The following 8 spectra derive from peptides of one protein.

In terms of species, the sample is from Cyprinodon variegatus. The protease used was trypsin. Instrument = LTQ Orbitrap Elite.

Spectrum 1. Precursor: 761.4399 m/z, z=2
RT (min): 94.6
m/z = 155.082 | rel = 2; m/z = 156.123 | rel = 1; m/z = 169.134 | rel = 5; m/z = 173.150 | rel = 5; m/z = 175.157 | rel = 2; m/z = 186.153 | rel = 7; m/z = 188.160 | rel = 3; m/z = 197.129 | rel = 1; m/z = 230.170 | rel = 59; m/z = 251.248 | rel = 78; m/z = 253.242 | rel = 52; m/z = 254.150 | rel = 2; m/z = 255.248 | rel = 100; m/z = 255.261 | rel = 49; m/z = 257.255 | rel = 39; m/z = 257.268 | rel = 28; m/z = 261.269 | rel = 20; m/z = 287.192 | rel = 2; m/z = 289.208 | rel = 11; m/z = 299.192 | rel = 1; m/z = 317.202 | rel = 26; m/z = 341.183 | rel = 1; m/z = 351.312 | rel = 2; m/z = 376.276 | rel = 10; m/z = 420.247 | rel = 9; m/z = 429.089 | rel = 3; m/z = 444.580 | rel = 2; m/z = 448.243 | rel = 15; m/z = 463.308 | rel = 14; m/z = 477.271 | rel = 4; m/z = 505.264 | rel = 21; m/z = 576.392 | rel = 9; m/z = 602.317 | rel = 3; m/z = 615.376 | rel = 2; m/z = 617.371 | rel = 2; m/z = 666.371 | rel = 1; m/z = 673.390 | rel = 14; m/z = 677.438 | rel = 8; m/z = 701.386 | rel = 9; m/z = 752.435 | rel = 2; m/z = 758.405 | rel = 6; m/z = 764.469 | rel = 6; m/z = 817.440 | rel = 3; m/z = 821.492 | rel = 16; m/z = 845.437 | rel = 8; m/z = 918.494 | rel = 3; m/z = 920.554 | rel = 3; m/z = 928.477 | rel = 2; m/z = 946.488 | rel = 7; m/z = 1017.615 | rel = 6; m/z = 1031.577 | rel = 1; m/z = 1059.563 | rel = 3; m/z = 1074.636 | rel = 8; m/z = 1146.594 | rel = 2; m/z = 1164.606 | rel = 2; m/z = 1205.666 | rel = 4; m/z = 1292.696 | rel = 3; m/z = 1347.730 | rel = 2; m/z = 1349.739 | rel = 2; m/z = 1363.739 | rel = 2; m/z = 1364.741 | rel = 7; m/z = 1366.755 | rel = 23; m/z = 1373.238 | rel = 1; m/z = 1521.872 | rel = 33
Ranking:
- [+229.1629]-SMGPVGSTLSK[+229.1629] - 0.99
Assignments: 376.28 = y_1, 463.31 = y_2, 576.39 = y_3, 677.44 = y_4, 764.47 = y_5, 821.49 = y_6, 920.55 = y_7, 1017.62 = y_8, 1074.64 = y_9, 1205.67 = y_10, 317.20 = b_1, 448.24 = b_2, 505.26 = b_3, 602.32 = b_4, 701.39 = b_5, 758.41 = b_6, 845.44 = b_7, 946.49 = b_8, 1059.56 = b_9, 1146.59 = b_10, 928.48 = b_8-H2O, 289.21 = a_1, 420.25 = a_2, 477.27 = a_3, 673.39 = a_5, 817.44 = a_7, 918.49 = a_8, 1031.58 = a_9, 752.44 = parent-H2O²⁺, 1521.87 = parent, 254.15 = int GPV, 341.18 = int PVGS, 230.17 = whole tag

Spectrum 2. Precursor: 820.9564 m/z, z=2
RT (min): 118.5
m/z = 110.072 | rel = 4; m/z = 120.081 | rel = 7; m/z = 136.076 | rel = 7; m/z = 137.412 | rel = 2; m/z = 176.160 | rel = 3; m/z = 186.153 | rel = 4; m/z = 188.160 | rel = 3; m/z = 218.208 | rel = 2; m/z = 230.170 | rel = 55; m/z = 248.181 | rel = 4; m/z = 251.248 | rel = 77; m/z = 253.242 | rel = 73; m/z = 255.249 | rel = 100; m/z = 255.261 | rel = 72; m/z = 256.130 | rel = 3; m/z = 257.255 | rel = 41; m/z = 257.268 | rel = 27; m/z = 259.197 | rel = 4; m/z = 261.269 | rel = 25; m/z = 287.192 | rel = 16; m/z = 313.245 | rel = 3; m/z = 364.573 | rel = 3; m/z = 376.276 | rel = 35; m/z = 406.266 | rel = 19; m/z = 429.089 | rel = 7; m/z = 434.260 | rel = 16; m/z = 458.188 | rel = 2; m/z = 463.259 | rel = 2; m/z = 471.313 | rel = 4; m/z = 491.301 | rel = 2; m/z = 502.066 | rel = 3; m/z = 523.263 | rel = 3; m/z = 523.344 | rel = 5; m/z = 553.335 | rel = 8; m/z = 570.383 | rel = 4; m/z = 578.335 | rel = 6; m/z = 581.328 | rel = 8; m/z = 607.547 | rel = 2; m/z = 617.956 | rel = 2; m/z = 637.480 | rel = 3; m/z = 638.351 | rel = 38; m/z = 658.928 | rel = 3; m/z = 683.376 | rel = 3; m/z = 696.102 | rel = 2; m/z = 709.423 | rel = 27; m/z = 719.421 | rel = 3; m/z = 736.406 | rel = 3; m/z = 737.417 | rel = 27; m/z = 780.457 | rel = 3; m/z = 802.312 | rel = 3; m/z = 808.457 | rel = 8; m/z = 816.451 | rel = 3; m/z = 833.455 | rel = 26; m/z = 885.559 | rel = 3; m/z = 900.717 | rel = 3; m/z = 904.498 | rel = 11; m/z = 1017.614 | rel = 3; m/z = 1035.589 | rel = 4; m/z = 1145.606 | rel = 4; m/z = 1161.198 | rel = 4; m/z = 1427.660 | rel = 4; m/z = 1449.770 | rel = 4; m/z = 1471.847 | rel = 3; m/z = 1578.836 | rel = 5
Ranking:
- [+229.1629]-GFFGVAPGTSDK[+229.1629] - 0.99
Assignments: 376.28 = y_1, 491.30 = y_2, 578.34 = y_3, 736.41 = y_5, 833.46 = y_6, 904.50 = y_7, 287.19 = b_1, 434.26 = b_2, 581.33 = b_3, 638.35 = b_4, 737.42 = b_5, 808.46 = b_6, 259.20 = a_1, 406.27 = a_2, 553.34 = a_3, 709.42 = a_5, 780.46 = a_6, 256.13 = int PGT, 458.19 = int PGTSD, 120.08 = imm(F), 230.17 = whole tag

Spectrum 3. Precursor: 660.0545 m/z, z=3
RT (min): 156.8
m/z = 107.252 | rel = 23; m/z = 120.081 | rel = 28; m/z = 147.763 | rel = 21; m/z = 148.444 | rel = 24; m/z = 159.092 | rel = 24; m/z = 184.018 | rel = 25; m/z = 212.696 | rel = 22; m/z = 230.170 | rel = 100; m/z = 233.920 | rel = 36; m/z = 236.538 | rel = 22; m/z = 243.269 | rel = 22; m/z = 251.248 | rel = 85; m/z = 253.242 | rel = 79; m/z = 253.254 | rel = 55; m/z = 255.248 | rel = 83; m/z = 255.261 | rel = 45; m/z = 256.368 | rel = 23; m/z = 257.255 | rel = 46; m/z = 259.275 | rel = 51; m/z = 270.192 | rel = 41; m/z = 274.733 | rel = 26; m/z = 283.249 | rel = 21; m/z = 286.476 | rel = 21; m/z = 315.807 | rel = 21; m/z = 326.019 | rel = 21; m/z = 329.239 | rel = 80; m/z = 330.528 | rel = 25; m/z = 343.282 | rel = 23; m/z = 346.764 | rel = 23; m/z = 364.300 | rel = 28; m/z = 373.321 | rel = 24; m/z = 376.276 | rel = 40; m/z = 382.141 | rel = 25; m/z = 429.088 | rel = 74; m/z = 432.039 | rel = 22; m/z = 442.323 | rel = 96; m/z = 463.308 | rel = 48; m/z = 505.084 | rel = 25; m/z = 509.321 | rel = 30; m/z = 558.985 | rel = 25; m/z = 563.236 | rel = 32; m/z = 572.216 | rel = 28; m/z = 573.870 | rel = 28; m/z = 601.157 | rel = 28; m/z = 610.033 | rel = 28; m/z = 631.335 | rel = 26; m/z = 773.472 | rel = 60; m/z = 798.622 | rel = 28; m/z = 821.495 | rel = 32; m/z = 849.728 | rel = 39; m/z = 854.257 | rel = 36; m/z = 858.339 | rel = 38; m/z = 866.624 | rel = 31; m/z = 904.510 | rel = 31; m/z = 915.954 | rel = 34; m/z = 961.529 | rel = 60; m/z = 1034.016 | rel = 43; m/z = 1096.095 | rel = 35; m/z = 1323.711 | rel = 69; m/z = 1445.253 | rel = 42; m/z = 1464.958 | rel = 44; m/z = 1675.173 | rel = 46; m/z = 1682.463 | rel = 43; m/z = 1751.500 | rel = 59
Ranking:
- [+229.1629]-VIPFSMGPVGSTLSK[+229.1629] - 0.99
Assignments: 376.28 = y_1, 463.31 = y_2, 821.50 = y_6, 329.24 = b_1, 442.32 = b_2, 773.47 = b_5, 904.51 = b_6, 961.53 = b_7, 120.08 = imm(F), 230.17 = whole tag

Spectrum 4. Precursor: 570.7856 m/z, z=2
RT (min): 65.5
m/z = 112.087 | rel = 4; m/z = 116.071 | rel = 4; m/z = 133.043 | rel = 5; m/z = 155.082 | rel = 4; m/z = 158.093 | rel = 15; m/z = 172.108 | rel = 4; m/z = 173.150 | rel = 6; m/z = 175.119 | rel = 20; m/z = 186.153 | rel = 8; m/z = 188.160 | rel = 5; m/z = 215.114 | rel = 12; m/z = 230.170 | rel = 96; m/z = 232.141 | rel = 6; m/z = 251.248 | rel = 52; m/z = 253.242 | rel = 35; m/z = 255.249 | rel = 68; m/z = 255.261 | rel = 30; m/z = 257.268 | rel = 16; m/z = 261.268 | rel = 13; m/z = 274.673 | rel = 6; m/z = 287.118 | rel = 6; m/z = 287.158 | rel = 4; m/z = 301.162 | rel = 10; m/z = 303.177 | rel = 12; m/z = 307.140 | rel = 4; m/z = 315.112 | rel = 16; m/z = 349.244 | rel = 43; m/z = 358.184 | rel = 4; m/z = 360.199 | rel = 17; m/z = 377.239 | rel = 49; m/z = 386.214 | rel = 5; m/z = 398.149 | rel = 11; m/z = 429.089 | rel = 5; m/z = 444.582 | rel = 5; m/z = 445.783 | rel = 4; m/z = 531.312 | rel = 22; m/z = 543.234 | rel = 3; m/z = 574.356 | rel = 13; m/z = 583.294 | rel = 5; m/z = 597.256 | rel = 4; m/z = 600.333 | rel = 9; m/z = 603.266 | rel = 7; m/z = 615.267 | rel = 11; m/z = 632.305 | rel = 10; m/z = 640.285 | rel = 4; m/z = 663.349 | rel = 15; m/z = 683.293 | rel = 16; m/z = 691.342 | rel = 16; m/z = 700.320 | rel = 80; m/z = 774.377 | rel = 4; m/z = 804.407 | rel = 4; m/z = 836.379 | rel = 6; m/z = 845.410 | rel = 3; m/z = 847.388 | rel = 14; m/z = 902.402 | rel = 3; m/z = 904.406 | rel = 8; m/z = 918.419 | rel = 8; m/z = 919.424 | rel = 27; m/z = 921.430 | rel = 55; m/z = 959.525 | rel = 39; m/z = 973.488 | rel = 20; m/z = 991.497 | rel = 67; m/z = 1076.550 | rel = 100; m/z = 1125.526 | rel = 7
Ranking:
- [+229.1629]-FPGC[+57.0215]M[+15.9949]AGR - 0.90
Assignments: 175.12 = y_1, 232.14 = y_2, 303.18 = y_3, 377.24 = b_1, 531.31 = b_3, 691.34 = b_4, 158.09 = y_1-NH3, 215.11 = y_2-NH3, 386.21 = y_4-CH4SO, 603.27 = y_6-CH4SO, 700.32 = y_7-CH4SO, 774.38 = b_5-CH4SO, 349.24 = a_1, 663.35 = a_4, 112.09 = imm(R-NH3), 133.04 = imm(C(cam)), 230.17 = whole tag

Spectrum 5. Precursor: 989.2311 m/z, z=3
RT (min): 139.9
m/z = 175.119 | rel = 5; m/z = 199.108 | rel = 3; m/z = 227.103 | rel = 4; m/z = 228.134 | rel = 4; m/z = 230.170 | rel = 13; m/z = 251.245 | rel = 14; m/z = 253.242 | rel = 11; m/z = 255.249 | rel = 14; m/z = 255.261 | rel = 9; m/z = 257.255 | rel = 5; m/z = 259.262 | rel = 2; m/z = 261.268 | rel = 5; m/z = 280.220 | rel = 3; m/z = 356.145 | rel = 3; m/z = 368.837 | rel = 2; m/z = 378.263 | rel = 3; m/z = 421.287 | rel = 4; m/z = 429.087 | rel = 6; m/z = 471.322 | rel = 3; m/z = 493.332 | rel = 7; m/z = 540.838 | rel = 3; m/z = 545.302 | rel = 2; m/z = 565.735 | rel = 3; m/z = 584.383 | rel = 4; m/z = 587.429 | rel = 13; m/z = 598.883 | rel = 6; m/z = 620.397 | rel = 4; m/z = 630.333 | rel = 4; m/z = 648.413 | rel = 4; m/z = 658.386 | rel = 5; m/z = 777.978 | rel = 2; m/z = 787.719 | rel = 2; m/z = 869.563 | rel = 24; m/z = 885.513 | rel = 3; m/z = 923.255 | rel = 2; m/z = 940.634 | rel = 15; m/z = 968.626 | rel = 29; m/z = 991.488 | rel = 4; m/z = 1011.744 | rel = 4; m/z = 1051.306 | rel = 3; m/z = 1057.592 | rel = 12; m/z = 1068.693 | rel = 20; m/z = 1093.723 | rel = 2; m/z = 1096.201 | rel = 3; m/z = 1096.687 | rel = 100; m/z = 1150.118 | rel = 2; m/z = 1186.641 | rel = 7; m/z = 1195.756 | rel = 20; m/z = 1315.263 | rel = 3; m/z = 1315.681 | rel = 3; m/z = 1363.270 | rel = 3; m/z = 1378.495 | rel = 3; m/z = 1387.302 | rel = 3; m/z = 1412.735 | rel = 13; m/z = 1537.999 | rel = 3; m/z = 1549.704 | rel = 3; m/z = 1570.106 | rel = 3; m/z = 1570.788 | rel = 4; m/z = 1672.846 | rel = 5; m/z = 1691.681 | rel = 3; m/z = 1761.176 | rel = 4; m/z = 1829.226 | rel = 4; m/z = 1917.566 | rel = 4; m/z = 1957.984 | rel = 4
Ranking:
- [+229.1629]-K[+229.1629]PANVQVVTGTPEETANILAGLER - 0.99
Assignments: 175.12 = y_1, 545.30 = y_5, 658.39 = y_6, 885.51 = y_8, 1057.59 = y_10, 1186.64 = y_11, 1315.68 = y_12, 1412.74 = y_13, 587.43 = b_1, 378.26 = b_3²⁺, 869.56 = b_4, 968.63 = b_5, 1096.69 = b_6, 1195.76 = b_7, 940.63 = a_5, 1068.69 = a_6, 199.11 = int TP, 227.10 = int PE, 228.13 = int VQ, 356.15 = int PEE, 230.17 = whole tag

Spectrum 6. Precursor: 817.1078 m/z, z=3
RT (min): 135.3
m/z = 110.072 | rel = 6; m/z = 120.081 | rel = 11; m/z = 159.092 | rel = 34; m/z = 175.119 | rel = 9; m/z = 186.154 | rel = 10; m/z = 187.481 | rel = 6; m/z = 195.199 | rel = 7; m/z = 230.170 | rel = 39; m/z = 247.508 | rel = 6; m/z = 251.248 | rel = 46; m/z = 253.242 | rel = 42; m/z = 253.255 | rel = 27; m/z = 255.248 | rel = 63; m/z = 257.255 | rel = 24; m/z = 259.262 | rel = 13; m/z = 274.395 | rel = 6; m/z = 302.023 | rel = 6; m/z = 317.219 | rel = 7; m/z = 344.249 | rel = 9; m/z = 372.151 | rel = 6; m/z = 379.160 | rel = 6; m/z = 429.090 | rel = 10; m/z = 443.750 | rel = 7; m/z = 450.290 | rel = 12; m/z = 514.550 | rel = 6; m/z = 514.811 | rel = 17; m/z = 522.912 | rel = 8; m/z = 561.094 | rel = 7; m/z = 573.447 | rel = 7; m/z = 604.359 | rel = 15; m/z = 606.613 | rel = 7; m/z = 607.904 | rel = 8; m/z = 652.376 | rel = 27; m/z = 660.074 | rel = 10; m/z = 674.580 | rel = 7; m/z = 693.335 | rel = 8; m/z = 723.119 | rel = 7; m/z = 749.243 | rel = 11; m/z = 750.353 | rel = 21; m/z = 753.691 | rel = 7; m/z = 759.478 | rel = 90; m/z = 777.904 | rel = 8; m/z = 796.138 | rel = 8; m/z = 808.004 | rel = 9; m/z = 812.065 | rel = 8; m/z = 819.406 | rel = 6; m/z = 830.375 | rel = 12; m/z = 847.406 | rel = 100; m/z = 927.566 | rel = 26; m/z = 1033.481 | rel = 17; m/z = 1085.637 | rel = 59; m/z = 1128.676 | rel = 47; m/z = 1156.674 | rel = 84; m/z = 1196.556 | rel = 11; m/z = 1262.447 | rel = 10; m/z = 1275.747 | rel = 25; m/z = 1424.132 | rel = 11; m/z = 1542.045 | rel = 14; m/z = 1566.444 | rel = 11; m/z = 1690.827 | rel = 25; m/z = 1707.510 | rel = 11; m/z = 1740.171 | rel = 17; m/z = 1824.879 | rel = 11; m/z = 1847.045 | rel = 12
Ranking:
- [+229.1629]-K[+229.1629]D[+57.0215]PATGAFLWPGFGENAR - 0.90
Assignments: 175.12 = y_1, 693.34 = y_6, 750.35 = y_7, 847.41 = y_8, 1033.48 = y_9, 1690.83 = y_16, 759.48 = b_2, 927.57 = b_4, 514.81 = b_5²⁺, 1085.64 = b_6, 1156.67 = b_7, 652.38 = b_8²⁺, 830.38 = y_8-NH3, 1128.68 = a_7, 372.15 = int GENA, 120.08 = imm(F), 159.09 = imm(W), 230.17 = whole tag

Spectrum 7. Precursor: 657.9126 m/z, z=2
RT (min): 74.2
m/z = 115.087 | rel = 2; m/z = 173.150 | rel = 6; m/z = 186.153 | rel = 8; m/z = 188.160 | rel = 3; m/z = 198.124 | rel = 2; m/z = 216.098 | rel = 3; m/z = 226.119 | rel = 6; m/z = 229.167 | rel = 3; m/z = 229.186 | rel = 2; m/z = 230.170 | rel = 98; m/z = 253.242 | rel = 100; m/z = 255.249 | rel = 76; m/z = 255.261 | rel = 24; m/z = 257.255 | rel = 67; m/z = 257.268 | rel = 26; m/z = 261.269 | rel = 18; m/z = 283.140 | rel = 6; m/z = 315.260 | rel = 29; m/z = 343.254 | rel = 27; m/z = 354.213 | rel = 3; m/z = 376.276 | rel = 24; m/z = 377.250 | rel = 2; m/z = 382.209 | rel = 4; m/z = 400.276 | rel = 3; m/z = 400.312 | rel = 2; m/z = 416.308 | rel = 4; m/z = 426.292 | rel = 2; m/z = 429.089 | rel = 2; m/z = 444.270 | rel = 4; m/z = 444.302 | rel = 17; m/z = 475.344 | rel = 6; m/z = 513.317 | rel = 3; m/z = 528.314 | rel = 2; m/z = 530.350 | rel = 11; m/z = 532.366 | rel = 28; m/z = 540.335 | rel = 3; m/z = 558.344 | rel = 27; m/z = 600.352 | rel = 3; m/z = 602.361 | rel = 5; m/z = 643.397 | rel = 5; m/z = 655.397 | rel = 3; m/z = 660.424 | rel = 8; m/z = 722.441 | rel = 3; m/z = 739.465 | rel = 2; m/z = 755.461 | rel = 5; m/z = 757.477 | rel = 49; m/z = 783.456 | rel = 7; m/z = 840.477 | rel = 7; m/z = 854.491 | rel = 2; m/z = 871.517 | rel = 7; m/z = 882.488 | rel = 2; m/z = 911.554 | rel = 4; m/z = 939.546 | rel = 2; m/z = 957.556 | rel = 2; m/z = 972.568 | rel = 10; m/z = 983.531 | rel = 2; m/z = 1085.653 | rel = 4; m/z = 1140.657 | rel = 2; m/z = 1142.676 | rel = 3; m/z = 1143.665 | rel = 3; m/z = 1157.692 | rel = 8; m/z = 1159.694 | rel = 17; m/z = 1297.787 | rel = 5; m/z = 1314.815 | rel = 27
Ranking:
- [+229.1629]-ITNPQGVK[+229.1629] - 0.99
Assignments: 376.28 = y_1, 475.34 = y_2, 532.37 = y_3, 660.42 = y_4, 757.48 = y_5, 871.52 = y_6, 972.57 = y_7, 343.25 = b_1, 444.30 = b_2, 558.34 = b_3, 655.40 = b_4, 783.46 = b_5, 840.48 = b_6, 939.55 = b_7, 643.40 = y_4-NH3, 854.49 = y_6-NH3, 426.29 = b_2-H2O, 540.34 = b_3-H2O, 315.26 = a_1, 416.31 = a_2, 530.35 = a_3, 755.46 = a_5, 911.55 = a_7, 1314.82 = parent, 283.14 = int PQG, 382.21 = int PQGV, 230.17 = whole tag

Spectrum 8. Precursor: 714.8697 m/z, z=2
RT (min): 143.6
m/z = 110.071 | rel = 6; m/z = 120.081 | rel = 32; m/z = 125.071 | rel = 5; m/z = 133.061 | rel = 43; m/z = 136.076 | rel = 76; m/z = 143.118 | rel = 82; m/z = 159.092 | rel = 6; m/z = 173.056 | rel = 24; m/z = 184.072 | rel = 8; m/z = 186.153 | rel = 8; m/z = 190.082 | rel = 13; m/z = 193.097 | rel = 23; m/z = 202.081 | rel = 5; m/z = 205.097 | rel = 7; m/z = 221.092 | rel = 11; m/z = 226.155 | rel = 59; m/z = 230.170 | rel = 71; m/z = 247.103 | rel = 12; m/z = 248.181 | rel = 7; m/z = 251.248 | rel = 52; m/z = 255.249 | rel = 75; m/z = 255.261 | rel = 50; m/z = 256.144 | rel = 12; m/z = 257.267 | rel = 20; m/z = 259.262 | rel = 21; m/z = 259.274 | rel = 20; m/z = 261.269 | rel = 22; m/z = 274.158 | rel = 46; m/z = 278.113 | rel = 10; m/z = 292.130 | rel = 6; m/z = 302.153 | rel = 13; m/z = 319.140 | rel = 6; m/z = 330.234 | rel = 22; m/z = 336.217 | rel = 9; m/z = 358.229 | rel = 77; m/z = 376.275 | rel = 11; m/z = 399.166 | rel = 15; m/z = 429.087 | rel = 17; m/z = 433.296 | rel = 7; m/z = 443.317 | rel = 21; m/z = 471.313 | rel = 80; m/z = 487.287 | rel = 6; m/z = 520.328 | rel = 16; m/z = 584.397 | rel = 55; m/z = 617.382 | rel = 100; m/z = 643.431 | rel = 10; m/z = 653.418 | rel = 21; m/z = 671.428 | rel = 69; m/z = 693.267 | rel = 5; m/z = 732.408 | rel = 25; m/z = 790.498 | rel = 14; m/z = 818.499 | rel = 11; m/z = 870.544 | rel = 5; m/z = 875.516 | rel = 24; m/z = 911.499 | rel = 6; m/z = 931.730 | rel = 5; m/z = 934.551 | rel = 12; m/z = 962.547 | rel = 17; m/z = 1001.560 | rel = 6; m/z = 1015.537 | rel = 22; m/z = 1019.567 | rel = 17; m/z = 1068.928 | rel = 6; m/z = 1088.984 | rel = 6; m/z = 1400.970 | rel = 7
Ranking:
- [+229.1629]-QILSFGSGYGGN - 0.99
Assignments: 133.06 = y_1, 190.08 = y_2, 247.10 = y_3, 358.23 = b_1, 471.31 = b_2, 584.40 = b_3, 671.43 = b_4, 818.50 = b_5, 875.52 = b_6, 962.55 = b_7, 1019.57 = b_8, 173.06 = y_2-NH3, 653.42 = b_4-H2O, 1001.56 = b_8-H2O, 330.23 = a_1, 443.32 = a_2, 643.43 = a_4, 790.50 = a_5, 934.55 = a_7, 184.07 = int GSG-H2O, 202.08 = int GSG, 278.11 = int GYG, 292.13 = int SFG, 120.08 = imm(F), 136.08 = imm(Y), 230.17 = whole tag

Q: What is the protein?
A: phosphoenolpyruvate carboxykinase (GTP) (A0A3Q2FEZ2).

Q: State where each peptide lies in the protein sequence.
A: KPANVQVVTGTPEETANILAGLER (46-69), FPGCMAGR (138-145), VIPFSMGPVGSTLSK (149-163), SMGPVGSTLSK (153-163), QILSFGSGYGGN (236-247), ITNPQGVK (279-286), GFFGVAPGTSDK (340-351), KDPATGAFLWPGFGENAR (528-545).

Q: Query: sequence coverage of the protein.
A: 15% coverage, from 97 of 635 residues.